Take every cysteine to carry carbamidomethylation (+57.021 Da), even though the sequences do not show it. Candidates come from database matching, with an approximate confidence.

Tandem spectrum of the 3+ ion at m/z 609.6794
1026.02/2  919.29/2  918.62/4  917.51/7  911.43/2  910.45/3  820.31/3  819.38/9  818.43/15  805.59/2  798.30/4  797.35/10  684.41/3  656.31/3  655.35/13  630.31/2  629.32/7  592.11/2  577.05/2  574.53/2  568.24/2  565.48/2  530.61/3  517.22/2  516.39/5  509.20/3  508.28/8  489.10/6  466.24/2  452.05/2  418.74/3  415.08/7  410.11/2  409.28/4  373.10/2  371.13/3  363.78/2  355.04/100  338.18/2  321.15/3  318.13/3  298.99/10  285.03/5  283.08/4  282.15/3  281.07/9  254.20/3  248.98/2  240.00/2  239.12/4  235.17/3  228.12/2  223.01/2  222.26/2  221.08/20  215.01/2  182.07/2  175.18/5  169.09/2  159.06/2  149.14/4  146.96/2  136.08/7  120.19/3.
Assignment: IGM(ox)VVLPAIVYFVAYR
Certainty: almost certain
Mods: oxidation on M3
Molecular formula: C89H139N19O20S
Theoretical neutral mass: 1826.0164 Da
Error: -0.0 ppm
Backbone bonds with an ion: 10 of 15
Organism: Mycolicibacterium smegmatis
Measured neutral mass: 1826.016 Da
Peak annotations:
* 175.18 = y1 +R
* 338.18 = y2 +Y
* 409.28 = y3 +A
* 508.28 = y4 +V
* 655.35 = y5 +F
* 818.43 = y6 +Y
* 917.51 = y7 +V
* 318.13 = b3 +IGM(ox)
* 629.32 = b6 +VVL
* 797.35 = b8 +PA
* 910.45 = b9 +I
* 321.15 = y2-NH3
* 355.04 = b7-H2O^2+
* 120.19 = Imm-F
* 136.08 = Imm-Y
* 509.20 = y4 iso1
* 630.31 = b6 iso1
* 798.30 = b8 iso1
* 819.38 = y6 iso1
* 911.43 = b9 iso1
* 918.62 = y7 iso1

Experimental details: Sample organism: Mycolicibacterium smegmatis. Recorded for this sample: material: whole cells; medium: Middlebrook 7H9; time: mid-exponential phase (OD600 0.8); genotype: nagA deletion mutant. The peptides come from proteins digested with trypsin. Data acquired on Orbitrap Fusion. Fragments were measured at unit resolution, so match them within 0.5 m/z.